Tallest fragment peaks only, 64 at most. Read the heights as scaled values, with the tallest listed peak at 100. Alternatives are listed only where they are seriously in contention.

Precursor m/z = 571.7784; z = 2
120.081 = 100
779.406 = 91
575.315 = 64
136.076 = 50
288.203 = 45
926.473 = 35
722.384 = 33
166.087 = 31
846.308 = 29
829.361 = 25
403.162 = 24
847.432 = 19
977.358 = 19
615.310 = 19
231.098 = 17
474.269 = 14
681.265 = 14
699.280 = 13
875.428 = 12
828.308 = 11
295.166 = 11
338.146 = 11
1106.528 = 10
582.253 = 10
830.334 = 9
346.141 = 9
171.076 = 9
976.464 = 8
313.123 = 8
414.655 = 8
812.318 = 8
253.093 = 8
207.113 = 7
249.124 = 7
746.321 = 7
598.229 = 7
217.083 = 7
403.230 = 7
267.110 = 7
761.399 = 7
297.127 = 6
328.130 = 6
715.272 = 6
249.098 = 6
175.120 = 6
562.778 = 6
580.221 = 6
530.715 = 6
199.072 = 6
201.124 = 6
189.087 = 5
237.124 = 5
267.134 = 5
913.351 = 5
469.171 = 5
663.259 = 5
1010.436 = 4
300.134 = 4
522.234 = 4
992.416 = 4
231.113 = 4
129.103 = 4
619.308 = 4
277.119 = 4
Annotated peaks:
120.081,immonium F
175.120,y1+
189.087,a2+
199.072,b2-H2O+
217.083,b2+
231.113,internal-FT-H2O
249.124,internal-FT
288.203,y2+
346.141,b3-H2O+
403.162,b4-H2O+
403.230,y3+
474.269,y4+
562.778,precursor-H2O++
575.315,y5+
722.384,y6+
761.399,y7-H2O+
779.406,y7+
926.473,y8+
Sequence: ESFGFTADLR
Confidence: 99%
Lower-ranked matches: none found
Mods: none
Calculated monoisotopic mass: 1141.5404 Da
Explained intensity: 49%
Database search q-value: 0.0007
Observed mass: 1141.542 Da

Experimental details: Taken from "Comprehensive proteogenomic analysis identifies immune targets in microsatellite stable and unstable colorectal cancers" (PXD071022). Sample origin: Homo sapiens. Experimental condition: material: primary tumor tissue (colon); clinical group: colorectal adenocarcinoma; extract: HLA class I peptides (W6/32 immunoprecipitation). No protease was used to prepare these peptides. Mass spectrometer used: Orbitrap Ascend.